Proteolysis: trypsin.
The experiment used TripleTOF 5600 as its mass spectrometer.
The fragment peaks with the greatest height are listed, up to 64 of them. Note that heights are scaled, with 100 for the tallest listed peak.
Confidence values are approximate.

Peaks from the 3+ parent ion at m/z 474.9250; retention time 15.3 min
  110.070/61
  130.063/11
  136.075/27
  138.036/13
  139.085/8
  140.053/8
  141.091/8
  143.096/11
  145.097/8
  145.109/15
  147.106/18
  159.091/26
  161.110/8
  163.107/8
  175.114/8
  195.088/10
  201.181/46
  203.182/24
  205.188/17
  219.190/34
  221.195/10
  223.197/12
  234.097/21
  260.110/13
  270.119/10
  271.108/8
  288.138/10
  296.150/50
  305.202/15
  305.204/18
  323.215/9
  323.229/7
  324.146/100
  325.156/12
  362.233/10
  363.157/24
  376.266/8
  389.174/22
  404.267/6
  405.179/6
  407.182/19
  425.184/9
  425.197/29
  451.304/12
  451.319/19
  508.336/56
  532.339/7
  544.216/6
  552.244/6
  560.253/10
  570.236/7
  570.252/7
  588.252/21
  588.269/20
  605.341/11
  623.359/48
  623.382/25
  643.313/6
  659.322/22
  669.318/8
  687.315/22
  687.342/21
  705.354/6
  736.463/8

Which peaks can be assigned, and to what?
{"451.319": "y_1", "508.336": "y_2", "623.359": "y_3", "736.463": "y_4", "324.146": "b_2", "425.197": "b_3", "588.252": "b_4", "687.315": "b_5", "407.182": "b_3-H2O", "570.252": "b_4-H2O", "669.318": "b_5-H2O", "296.150": "a_2", "110.070": "immonium H", "136.075": "immonium Y", "159.091": "immonium W"}

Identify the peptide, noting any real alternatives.
- HWTYVIDGK(itraq8) (99%)

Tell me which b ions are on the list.
b2, b3, b4 and b5.

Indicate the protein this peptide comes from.
Bet v I/Major latex protein domain-containing protein (Ahy_A08g040444, A0A445BZL2), residues 58 to 66 (not unique: other genes encoding it, 15).

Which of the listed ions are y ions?
y1, y2, y3 and y4.